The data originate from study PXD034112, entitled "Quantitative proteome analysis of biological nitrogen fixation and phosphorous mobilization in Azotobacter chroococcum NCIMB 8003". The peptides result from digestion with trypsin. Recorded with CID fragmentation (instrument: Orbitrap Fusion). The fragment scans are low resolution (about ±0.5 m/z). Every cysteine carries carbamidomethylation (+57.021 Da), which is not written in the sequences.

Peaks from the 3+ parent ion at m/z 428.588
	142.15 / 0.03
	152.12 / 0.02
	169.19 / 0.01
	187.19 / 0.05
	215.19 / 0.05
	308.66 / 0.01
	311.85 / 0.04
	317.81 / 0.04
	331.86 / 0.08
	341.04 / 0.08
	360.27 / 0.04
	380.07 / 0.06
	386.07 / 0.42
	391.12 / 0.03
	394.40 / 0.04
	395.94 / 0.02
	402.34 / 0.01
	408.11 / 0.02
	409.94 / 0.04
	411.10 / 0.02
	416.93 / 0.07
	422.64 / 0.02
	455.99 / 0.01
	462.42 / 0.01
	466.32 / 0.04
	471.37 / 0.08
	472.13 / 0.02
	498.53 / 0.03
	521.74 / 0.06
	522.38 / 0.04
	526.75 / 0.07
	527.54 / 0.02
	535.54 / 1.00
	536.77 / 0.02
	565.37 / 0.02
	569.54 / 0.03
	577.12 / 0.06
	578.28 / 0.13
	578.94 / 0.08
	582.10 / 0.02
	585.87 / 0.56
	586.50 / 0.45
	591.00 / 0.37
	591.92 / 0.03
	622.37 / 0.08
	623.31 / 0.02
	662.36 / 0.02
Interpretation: LTGRPHGVYRK (prob. 75%) or ITGRPHGVYRK (prob. 20%)
Neutral mass: 1282.742 Da
Peak labels, taking the likeliest candidate: 187.19 a2, 215.19 b2, 311.85 y5 2+, 331.86 b6 2+, 360.27 b7 2+, 409.94 b8 2+, 466.32 y3, 535.54 y9 2+, 565.37 y4, 569.54 b10 2+, 585.87 y10 2+, 622.37 y5, 623.31 y5 isotope, 662.36 b6